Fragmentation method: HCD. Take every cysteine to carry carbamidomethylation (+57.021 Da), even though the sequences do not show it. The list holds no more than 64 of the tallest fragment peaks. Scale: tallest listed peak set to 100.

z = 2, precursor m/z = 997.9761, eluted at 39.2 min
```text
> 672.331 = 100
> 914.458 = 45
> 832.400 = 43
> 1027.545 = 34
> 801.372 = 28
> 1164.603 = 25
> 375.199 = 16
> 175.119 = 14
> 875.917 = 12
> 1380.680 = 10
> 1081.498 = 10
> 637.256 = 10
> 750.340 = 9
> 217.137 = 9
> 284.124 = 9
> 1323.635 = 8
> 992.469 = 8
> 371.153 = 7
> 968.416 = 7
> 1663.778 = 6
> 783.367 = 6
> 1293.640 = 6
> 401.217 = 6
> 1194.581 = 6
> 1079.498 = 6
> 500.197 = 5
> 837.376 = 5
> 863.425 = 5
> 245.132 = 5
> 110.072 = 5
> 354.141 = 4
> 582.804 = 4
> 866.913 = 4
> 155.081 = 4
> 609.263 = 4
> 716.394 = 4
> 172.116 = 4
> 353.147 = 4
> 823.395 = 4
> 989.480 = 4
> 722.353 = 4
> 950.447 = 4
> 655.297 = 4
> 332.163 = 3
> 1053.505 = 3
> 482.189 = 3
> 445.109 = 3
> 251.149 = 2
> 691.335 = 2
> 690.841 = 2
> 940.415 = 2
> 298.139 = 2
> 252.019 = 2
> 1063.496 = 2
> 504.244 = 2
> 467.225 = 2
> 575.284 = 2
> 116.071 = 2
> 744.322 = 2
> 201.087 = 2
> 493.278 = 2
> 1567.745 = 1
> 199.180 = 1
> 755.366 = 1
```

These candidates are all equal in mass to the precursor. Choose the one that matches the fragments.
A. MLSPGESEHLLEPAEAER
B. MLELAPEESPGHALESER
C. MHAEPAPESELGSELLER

Answer: A, MLSPGESEHLLEPAEAER.

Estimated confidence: 0.99
Annotated peaks: y1 at 175.119; y3 at 375.199; y4 at 504.244; y5 at 575.284; y6 at 672.331; y7 at 801.372; y8 at 914.458; y9 at 1027.545; y10 at 1164.603; y10++ at 582.804; y11 at 1293.640; y12 at 1380.680; y12++ at 690.841; y13++ at 755.366; y15 at 1663.778; y15++ at 832.400; y16++ at 875.917; b2 at 245.132; b3 at 332.163; b9 at 968.416; b10 at 1081.498; b11 at 1194.581; b12 at 1323.635; y7-H2O at 783.367; y15-H2O++ at 823.395; y16-H2O++ at 866.913; b10-H2O at 1063.496; a2 at 217.137; a9 at 940.415; a10 at 1053.505; internal PG at 155.081; internal AE at 201.087; internal HL at 251.149; internal PGE at 284.124; internal EPA at 298.139; internal SEH at 354.141; internal SPGE at 371.153; internal SEHL at 467.225; internal EHLL at 493.278; internal PGESE at 500.197; internal PGESEH at 637.256; imm. H at 110.072